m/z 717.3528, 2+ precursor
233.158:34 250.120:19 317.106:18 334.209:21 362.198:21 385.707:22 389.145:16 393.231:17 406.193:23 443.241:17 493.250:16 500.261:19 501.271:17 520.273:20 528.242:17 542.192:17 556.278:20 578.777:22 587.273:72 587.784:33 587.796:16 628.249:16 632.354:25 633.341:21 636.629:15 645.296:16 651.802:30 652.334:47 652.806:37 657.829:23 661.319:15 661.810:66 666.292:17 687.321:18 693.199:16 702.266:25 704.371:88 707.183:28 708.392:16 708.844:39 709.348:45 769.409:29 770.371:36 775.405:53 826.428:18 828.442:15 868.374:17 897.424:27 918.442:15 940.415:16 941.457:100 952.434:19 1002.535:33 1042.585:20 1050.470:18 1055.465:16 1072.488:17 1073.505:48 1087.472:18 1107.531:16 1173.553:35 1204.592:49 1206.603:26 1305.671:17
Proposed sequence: LFTMN(+0.98)GHLLGDSK - 0.85; or other - 0.15
Modified residues: deamidation on N5
Error: -7.7 ppm
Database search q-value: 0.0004
Order taken from the database: L1-F2, G10-K13
Marked peaks: 233.158 (a2); 334.209 (a3); 362.198 (b3); 406.193 (y4); 493.250 (b4); 501.271 (y5-18); 528.242 (y10-17^2+); 578.777 (y11-17^2+); 587.273 (y11^2+); 632.354 (y6); 651.802 (y12-18^2+); 708.844 (p-17^2+); 709.348 (p-17^2+ isotope); 769.409 (y7); 826.428 (y8); 897.424 (b8-18); 941.457 (y9); 1055.465 (y10-17); 1072.488 (y10); 1173.553 (y11)

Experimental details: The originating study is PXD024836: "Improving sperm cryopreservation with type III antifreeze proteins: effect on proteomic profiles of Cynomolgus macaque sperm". The sample: organism: Macaca fascicularis; material: sperm. Peptides were produced with trypsin as the protease. Measurements were performed with timsTOF Pro as the instrument.